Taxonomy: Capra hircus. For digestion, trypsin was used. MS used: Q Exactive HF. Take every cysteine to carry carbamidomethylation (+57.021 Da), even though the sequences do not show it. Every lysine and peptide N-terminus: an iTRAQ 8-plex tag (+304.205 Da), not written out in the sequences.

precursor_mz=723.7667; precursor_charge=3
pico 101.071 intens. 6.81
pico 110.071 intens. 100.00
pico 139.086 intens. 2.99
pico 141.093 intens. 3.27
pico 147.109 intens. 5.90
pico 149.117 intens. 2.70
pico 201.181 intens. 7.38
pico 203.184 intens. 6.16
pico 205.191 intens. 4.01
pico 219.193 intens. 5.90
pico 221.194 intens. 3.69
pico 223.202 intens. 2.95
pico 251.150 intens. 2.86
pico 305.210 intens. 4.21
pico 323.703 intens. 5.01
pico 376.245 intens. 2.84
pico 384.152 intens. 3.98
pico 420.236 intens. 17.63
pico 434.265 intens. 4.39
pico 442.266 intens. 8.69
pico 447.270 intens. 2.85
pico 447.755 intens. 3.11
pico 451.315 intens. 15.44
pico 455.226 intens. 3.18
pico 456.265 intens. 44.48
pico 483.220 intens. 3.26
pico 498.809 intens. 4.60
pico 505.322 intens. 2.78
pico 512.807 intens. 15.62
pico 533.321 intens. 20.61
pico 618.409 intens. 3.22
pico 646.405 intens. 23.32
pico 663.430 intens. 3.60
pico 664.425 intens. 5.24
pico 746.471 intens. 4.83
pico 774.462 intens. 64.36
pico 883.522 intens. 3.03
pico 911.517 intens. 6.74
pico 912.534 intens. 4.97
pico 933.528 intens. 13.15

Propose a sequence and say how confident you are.
DLIQHLLVPGDNVK
ID confidence: confident, 99%

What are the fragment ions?
Imm-Q 101.071
Imm-H 110.071
int HL 251.150
tag ion 305.210
int PGDN 384.152
b1 420.236
b5-17^2 447.755
y1 451.315
b5^2 456.265
int PGDNV 483.220
a2 505.322
b6^2 512.807
b2 533.321
a3 618.409
b3 646.405
y3 664.425
a4 746.471
b4 774.462
a5 883.522
b5 911.517
y6 933.528

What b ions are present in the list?
b1, b2, b3, b4, b5 and b6.

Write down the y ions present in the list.
y1, y3 and y6.

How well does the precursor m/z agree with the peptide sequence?
The calculated value is m/z 723.7666, and the resulting error is +0.2 ppm.

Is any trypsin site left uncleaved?
None.